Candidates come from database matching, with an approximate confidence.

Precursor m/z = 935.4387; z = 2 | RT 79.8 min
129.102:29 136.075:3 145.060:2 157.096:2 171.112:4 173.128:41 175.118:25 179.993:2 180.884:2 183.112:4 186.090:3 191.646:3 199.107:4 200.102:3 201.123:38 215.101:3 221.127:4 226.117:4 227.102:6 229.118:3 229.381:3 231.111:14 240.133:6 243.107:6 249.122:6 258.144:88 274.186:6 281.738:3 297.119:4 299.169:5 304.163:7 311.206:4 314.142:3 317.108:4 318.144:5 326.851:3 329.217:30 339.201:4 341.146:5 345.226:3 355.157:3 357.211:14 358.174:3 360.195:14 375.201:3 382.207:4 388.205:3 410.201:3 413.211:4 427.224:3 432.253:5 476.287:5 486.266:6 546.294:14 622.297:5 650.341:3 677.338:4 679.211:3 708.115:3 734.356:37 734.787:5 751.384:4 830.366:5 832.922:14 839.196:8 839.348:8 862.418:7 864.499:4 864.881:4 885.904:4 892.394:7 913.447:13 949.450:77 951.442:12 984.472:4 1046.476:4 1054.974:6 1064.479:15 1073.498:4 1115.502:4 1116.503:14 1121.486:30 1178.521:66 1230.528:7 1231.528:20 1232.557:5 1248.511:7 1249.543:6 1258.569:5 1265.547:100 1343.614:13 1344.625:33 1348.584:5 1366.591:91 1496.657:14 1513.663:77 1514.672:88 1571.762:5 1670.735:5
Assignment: SLGVFTSGGDSQGMNSAVR
Est. probability: 99%
Modifications: none
Elemental formula: C76H124N24O29S
Theoretical neutral mass: 1868.8687 Da
Precursor error: -3.1 ppm
Matched intensity: 73%
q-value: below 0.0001
Protein match: 6-phosphofructokinase (MEDL_64770, A0A8S3VEH2)
Residues: 35-53
Residues whose order the peaks leave open: S1-L2
Annotated peaks:
y13+	1265.547
y14+	1366.591
y15+ isotope	1514.672
b3+	258.144
y9+	949.450
y15+	1513.663
y12+	1178.521
a2+	173.128
b2+	201.123
y7+	734.356
a4+	329.217
y11+	1121.486
internal GV-CO	129.102
y1+	175.118
y10+	1064.479
internal FT-H2O	231.111
y15-NH3+	1496.657
b4+	357.211
y5+	546.294
y13-NH3+	1248.511
y8+	862.418
internal GVF	304.163
internal FT	249.122
y2+	274.186
b5-H2O+	486.266
b3-H2O+	240.133
y14-H2O+	1348.584
y4+	432.253
internal SGGD	317.108
y10-H2O+	1046.476
internal FT-CO	221.127
b2-H2O+	183.112
b4-H2O+	339.201
y6+	677.338
y3+	345.226
internal GV	157.096
internal SG	145.060
Likely also present: VAQNILDSDYKFDNAR, 2+, precursor 934.96. Ions: b2+ 171.112, b3+ 299.169, y3+ 360.195, b4+ 413.211, y7+ 913.447, y9+ 1115.502, y10+ 1230.528, y11+ 1343.614

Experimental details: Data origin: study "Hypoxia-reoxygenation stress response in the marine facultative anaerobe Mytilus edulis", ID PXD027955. Material from Mytilus edulis was analysed. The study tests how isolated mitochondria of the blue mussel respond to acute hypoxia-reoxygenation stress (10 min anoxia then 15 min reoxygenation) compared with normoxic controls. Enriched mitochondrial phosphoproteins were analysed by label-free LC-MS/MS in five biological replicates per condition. Sample conditions: material: digestive gland mitochondria; extract: phosphoprotein enrichment; treatment: hypoxia-reoxygenation (10 min anoxia, 15 min reoxygenation). Peptides were generated by digestion with trypsin. Instrument = Q Exactive.